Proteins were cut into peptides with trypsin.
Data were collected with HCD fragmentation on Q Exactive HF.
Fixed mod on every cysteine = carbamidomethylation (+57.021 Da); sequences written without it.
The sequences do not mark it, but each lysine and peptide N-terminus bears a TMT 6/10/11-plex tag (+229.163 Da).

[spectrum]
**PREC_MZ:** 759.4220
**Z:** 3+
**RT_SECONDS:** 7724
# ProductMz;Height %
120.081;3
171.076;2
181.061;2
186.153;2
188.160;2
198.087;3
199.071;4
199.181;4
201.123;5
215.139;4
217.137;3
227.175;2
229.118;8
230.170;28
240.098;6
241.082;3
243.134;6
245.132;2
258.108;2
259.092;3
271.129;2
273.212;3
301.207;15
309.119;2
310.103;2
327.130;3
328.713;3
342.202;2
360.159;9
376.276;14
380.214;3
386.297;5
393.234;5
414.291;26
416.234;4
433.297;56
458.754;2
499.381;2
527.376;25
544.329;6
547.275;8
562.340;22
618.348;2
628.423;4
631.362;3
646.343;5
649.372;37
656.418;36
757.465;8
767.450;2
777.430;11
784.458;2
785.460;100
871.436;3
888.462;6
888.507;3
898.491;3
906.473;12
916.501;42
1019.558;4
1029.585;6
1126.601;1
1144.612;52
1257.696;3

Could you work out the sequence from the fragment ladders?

The 3+ precursor ion, m/z 759.4220, has neutral mass 2275.244 Da.

y series, C-terminal end first, starting from the mass of water plus a proton (19.018):
y1 376.276: +357.258 = K(+229.16)
y2 433.297: +57.021 = G
y3 562.340: +129.043 = E
y4 649.372: +87.032 = S
y5 777.430: +128.058 = Q
y6 906.473: +129.043 = E
y7 1019.558: +113.085 = L/I
From the last y ion up to MH+: 1256.69 = residues left unassigned

The b ions, taken from the N-terminus, build up from a proton (1.007):
b1 301.207: +300.200 = A with the terminal +229.16
b2 414.291: +113.084 = L/I
b3 527.376: +113.085 = L/I
b4 656.418: +129.042 = E
b5 785.460: +129.042 = E
b6 916.501: +131.041 = M
b7 1029.585: +113.084 = L/I
b8 1144.612: +115.027 = D
b9 1257.696: +113.084 = L/I

Calculated mass 2275.239 Da; matched peptide AIIEEMLDLLEQSEGK. Caveat: nothing in these steps tells L from I.

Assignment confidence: confident, 99%
Assignments: {"internal II-CO": 199.181, "internal LD-CO": 201.123, "internal IE-CO": 215.139, "internal ML-CO": 217.137, "internal II": 227.175, "internal LD": 229.118, "intact tag": 230.170, "internal EQ-H2O": 240.098, "internal EE-H2O": 241.082, "internal IE": 243.134, "internal ML": 245.132, "internal EQ": 258.108, "internal EE": 259.092, "a1": 273.212, "b1": 301.207, "internal LDL": 342.202, "internal MLD": 360.159, "y1": 376.276, "y5-H2O 2+": 380.214, "a2": 386.297, "b2": 414.291, "y2": 433.297, "a3": 499.381, "b3": 527.376, "y3-H2O": 544.329, "y3": 562.340, "a4": 628.423, "y4-H2O": 631.362, "y4": 649.372, "b4": 656.418, "a5": 757.465, "b5-H2O": 767.450, "y5": 777.430, "b5": 785.460, "y6-H2O": 888.462, "a6": 888.507, "b6-H2O": 898.491, "y6": 906.473, "b6": 916.501, "y7": 1019.558, "b7": 1029.585, "b8-H2O": 1126.601, "b8": 1144.612, "b9": 1257.696}